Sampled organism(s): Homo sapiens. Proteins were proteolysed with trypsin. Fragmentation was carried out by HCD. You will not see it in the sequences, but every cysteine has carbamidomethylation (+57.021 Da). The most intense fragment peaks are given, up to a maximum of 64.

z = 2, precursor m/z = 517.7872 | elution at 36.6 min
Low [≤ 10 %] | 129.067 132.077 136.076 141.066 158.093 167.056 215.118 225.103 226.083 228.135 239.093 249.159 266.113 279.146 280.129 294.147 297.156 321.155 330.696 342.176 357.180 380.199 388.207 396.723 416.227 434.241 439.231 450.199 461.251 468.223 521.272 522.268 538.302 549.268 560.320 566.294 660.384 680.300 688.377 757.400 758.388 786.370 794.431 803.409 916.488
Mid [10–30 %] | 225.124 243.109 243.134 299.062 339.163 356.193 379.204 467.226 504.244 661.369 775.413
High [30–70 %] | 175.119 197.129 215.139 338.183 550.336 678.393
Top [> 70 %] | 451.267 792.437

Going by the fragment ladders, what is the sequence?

The precursor at m/z 517.7872 with charge 2+ has a neutral mass of 1033.560 Da.

y ions, from the C-terminus, starting at water plus a proton (19.018):
y1 175.119: +156.101 = R
y2 338.183: +163.064 = Y
y3 451.267: +113.084 = L/I
y4 550.336: +99.069 = V
y5 678.393: +128.057 = Q
y6 792.437: +114.044 = N
From the last y ion to the whole peptide (MH+): 242.13 = a gap that fits E + L/I, or K + N (order open)

b series, N-terminal residue first, counted from a proton (1.007):
b2 243.134: +242.127 = a gap that fits E + L/I, or K + N (order open)
b3 357.180: +114.046 = N

Together the steps give [gap 242.127]NQVLYR, with each open stretch written as its mass. Any L could be I.

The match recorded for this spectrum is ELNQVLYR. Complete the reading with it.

EL accounts for the 242.127 gap (calc. 242.127).
Its calculated mass is 1033.556 Da, and the precursor gives 1033.560.

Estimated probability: 99%
Ion assignments: 136.076 immonium Y | 158.093 y1-NH3 | 175.119 y1 | 215.139 a2 | 225.124 b2-H2O | 228.135 internal LN | 243.109 internal NQ | 243.134 b2 | 321.155 y2-NH3 | 338.183 y2 | 339.163 b3-H2O | 342.176 internal NQV | 356.193 internal LNQ | 357.180 b3 | 388.207 y6-NH3^2 | 396.723 y6^2 | 434.241 y3-NH3 | 451.267 y3 | 467.226 b4-H2O | 550.336 y4 | 566.294 b5-H2O | 661.369 y5-NH3 | 678.393 y5 | 775.413 y6-NH3 | 792.437 y6